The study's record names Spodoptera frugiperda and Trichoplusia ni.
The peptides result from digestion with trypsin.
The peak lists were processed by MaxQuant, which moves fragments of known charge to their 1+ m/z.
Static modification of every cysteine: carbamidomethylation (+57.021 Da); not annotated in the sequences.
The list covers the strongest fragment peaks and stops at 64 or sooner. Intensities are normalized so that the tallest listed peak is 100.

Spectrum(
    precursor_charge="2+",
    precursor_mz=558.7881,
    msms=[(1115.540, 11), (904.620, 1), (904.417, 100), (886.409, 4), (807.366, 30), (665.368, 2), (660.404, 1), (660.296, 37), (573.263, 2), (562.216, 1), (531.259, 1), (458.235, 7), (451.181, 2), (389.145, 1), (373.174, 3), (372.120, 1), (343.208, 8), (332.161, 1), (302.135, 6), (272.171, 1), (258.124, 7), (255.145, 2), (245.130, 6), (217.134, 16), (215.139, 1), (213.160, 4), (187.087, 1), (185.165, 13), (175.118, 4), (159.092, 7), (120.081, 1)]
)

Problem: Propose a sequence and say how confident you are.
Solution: VLPFSDDAPR
P(correct): 0.99
Alternatives: nothing close

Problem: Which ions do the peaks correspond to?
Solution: 175.118 is y1, 272.171 is y2, 343.208 is y3, 458.235 is y4, 573.263 is y5, 660.296 is y6, 807.366 is y7, 904.417 is y8, 213.160 is b2, 255.145 is y2-17, 886.409 is y8-18, 185.165 is a2, 217.134 is internal PF-28, 245.130 is internal PF, 332.161 is internal PFS, 562.216 is internal PFSDD, 120.081 is imm(F)